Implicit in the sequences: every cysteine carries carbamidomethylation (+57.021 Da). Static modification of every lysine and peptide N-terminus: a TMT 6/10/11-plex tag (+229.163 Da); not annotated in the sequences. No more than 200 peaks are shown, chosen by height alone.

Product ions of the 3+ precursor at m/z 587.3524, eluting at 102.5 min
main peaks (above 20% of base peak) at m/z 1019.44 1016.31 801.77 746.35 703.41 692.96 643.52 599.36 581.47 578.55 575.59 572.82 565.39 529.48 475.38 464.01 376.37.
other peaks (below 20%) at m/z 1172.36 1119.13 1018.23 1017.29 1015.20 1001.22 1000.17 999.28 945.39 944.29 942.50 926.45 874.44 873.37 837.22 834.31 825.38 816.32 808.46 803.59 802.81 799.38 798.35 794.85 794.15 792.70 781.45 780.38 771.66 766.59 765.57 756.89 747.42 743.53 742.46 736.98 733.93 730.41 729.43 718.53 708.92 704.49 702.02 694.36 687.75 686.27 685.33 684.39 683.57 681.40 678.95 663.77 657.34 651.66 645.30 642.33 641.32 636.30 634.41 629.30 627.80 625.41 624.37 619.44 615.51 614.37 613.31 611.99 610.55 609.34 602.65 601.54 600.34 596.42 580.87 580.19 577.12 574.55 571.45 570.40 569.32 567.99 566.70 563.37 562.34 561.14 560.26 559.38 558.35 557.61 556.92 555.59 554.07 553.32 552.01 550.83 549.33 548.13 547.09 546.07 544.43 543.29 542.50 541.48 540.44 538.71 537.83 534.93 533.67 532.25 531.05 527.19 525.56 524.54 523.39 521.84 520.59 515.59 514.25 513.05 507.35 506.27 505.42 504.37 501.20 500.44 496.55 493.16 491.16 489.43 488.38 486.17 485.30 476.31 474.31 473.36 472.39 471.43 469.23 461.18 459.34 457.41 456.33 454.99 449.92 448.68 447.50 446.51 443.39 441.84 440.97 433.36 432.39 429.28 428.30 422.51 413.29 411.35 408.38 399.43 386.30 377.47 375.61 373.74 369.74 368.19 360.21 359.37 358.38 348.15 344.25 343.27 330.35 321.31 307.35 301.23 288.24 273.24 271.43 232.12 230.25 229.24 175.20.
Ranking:
1. RVGVPSTMDLVK - good, 95%
Theoretical neutral mass: 1759.0432 Da; Intensity explained: 24%; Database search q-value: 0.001; Species: Homo sapiens; Measured neutral mass: 1759.035 Da; Residues whose order the peaks leave open: G3-V4, P5-T7, D9-L10
Fragment ions:
- 376.37: y1
- 475.38: y2
- 703.41: y4
- 386.30: b1
- 485.30: b2
- 641.32: b4
- 464.01: b7++
- 529.48: b8++
- 643.52: b10++
- 692.96: b11++
- 571.45: y3-NH3
- 624.37: b4-NH3
- 454.99: b7-H2O++
- 358.38: a1 or y1-H2O
- 581.47: parent-H2O+++
- 377.47: y1 13C
- 476.31: y2 13C
- 625.41: b4-NH3 13C
- 642.33: b4 13C
- 704.49: y4 13C

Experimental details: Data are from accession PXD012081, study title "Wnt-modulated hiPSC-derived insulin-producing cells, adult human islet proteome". The sample material stems from Homo sapiens. Sample conditions: run type: fraction series; material: hiPSC-derived pancreatic endocrine cells and adult pancreatic islets (mixed in TMT pool); extract: basic pH reversed-phase peptide fraction. The peptides result from digestion with trypsin. Tandem mass spectra were obtained on Orbitrap Fusion by means of CID fragmentation. Fragment m/z values are accurate only to about 0.5.